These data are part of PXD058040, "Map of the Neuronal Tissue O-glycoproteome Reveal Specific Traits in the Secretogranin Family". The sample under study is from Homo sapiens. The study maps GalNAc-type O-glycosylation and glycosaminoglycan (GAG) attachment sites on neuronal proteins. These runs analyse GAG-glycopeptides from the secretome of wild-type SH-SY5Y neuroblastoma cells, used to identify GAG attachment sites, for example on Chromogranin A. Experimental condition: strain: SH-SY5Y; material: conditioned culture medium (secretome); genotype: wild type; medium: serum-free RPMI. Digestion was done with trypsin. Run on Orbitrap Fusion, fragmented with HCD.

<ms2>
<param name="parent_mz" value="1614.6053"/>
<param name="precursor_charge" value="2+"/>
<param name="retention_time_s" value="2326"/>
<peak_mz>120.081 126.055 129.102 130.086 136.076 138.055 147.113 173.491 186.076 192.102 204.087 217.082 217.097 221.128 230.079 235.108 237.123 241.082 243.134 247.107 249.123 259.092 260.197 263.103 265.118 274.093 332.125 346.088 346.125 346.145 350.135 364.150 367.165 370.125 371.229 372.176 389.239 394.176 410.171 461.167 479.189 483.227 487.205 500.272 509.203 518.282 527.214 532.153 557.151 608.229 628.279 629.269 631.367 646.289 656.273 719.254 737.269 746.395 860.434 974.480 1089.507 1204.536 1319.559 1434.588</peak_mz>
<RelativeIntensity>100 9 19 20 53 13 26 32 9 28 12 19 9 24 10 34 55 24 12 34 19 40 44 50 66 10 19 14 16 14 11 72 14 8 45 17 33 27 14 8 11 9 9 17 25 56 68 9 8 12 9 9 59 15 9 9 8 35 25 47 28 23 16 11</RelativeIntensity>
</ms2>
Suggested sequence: YTFDFSEEEDDDADDDDDDNNDLEELK - near certain
Chemical formula: C132H182N30O65
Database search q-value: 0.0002
From protein: DNA topoisomerase 2-beta (TOP2B, Q02880)
Annotation: immonium F at 120.081; int(TFD) at 364.150; b4+ at 527.214; b2+ at 265.118; y5+ at 631.367; y4+ at 518.282; a2+ at 237.123; immonium Y at 136.076; int(FD) at 263.103; y8+ at 974.480; y3-H2O+ at 371.229; y2+ at 260.197; int(EE) at 259.092; y6+ at 746.395; int(FS) at 235.108; b2-H2O+ at 247.107; y3+ at 389.239; y9+ at 1089.507; b3-H2O+ at 394.176; y1+ at 147.113; b4-H2O+ at 509.203; y7+ at 860.434; int(EE-H2O) at 241.082; int(TF-CO) at 221.128; y10+ at 1204.536; y1-NH3+ at 130.086; int(SE) at 217.082; y1-H2O+ at 129.102; int(DFS-H2O) at 332.125; int(TF) at 249.123; y4-H2O+ at 500.272; int(LEE) at 372.176; y11+ at 1319.559; int(SEE) at 346.125; int(DDD) at 346.088; int(FDF) at 410.171; int(LE) at 243.134; int(DFS) at 350.135; y12+ at 1434.588; int(DN) at 230.079; int(DLEE) at 487.205; int(FS-H2O) at 217.097; b5-H2O+ at 656.273